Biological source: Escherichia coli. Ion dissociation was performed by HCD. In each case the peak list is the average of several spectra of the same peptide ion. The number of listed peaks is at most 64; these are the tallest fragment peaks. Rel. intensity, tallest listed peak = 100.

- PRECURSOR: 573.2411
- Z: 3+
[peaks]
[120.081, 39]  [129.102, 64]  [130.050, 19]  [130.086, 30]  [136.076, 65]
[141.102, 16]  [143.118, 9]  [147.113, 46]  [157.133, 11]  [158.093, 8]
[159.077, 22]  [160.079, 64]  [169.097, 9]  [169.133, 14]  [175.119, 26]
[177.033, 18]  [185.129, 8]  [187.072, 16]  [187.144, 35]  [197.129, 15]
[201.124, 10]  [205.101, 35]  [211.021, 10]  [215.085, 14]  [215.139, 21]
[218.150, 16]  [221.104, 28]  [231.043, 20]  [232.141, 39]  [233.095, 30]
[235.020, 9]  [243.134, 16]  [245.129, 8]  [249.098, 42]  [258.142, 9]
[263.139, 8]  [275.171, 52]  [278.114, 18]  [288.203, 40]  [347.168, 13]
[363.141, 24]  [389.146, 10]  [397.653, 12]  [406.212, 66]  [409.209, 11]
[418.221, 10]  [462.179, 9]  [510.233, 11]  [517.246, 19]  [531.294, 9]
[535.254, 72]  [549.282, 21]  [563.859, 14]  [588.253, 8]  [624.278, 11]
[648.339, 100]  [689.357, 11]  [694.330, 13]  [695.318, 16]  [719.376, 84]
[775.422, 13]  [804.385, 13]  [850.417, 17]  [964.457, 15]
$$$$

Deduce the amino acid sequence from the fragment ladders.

A neutral mass of 1716.701 Da follows from the precursor at m/z 573.2411 with charge 3+.

y ions: C-terminus first, starting mass water plus a proton (19.018):
y1 147.113: +128.095 = K
y2 218.150: +71.037 = A
y3 275.171: +57.021 = G
y4 406.212: +131.041 = M
y5 535.254: +129.042 = E
y6 648.339: +113.085 = L/I
y7 719.376: +71.037 = A
y8 850.417: +131.041 = M
y9 964.457: +114.040 = N
How far from the last y ion to MH+? 753.25 = a gap, left open

Result: (753.25 Da)NMALEMGAK, incomplete where a mass is shown. Any L could be I.

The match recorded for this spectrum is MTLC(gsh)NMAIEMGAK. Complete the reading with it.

MTLC(gsh) weighs 753.250, for the gap of 753.25.
Whole peptide: calculated 1716.701 Da, measured 1716.701.

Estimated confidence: 99%
Interpreted peaks: y1 = 147.113 | y2 = 218.150 | y3 = 275.171 | y4 = 406.212 | y5 = 535.254 | y6 = 648.339 | y7 = 719.376 | y8 = 850.417 | y9 = 964.457 | b2 = 233.095 | y1-H2O = 129.102 | y1-NH3 = 130.086 | y2-NH3 = 201.124 | y3-NH3 = 258.142 | y5-H2O = 517.246 | b2-H2O = 215.085 | a2 = 205.101 | EMGA internal = 389.146